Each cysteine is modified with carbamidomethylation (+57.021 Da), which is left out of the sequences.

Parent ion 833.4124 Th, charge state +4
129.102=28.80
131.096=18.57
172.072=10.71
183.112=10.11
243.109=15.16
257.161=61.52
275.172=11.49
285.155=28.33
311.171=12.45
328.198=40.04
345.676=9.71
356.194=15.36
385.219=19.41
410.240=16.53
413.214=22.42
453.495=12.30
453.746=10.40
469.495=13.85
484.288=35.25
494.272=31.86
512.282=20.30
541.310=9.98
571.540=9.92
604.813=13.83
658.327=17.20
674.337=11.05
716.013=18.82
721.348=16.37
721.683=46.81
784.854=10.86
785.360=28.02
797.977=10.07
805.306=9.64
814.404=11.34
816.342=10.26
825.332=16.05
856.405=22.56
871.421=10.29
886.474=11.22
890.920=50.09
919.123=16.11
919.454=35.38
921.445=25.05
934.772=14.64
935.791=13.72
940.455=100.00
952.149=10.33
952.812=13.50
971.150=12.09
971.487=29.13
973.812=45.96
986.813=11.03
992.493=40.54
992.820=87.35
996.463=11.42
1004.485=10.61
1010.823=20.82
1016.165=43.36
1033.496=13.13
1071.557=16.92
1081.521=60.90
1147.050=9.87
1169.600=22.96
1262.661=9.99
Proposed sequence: no peptide assigned
Observed mass: 3329.620 Da

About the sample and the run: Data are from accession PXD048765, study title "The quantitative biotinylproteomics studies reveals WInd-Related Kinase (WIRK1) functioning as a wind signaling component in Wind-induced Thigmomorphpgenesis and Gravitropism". The analysed material came from Arabidopsis thaliana. Experimental condition: material: aerial parts; treatment: wind 4 m/s for 5 min; genotype: MKK2-TurboID transgenic. Measurements were performed with Orbitrap Fusion Lumos as the instrument.